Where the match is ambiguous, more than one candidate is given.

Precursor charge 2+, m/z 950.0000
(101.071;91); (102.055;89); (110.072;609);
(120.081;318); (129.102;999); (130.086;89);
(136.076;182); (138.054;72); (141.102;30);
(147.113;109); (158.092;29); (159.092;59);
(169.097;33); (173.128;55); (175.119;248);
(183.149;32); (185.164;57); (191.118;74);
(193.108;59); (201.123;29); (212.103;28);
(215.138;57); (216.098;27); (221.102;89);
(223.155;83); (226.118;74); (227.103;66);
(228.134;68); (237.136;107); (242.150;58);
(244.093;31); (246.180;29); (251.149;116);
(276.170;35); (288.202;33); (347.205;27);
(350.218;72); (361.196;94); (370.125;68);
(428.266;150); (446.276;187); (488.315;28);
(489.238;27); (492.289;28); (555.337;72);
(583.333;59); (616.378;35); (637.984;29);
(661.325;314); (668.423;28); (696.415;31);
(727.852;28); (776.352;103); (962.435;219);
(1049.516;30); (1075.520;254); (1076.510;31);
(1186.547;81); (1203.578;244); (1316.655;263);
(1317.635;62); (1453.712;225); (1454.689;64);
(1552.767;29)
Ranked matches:
1. AFKVHLQLWDTAGQER: secure
Modified residues: none
Theoretical neutral mass: 1897.9799 Da
Precursor error: +2.9 ppm
Intensity explained: 61%
Bond coverage: 10 of 15
From protein: Ras-related protein Rab-27B (RAB27B, O00194)
Location: 65-80
Taxon: Homo sapiens
Precursor neutral mass: 1897.985 Da
Order not shown by the fragments: A1-K3, T11-A12, G13-E15
Fragment annotation:
101.071 → immonium Q
102.055 → immonium E
110.072 → immonium H
120.081 → immonium F
158.092 → y1-17
159.092 → immonium W
175.119 → y1
191.118 → a2
223.155 → internal-HL-28
237.136 → internal-VH
242.150 → internal-LQ
251.149 → internal-HL
276.170 → internal-FK
347.205 → b3
350.218 → internal-VHL
428.266 → b4-18
446.276 → b4
489.238 → y4
492.289 → internal-HLQL
555.337 → a5
583.333 → b5
661.325 → y6
668.423 → a6
696.415 → b6
776.352 → y7
962.435 → y8
1075.520 → y9
1186.547 → y10-17
1203.578 → y10
1316.655 → y11
1453.712 → y12
1552.767 → y13

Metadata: Source species: Homo sapiens. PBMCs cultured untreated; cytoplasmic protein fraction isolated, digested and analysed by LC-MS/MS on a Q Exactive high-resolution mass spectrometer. Experimental condition: material: peripheral blood mononuclear cells; treatment: untreated control; extract: cytoplasmic proteins; method: LC-MS/MS, Q Exactive. For digestion, trypsin was used. Fragment ions were generated by HCD.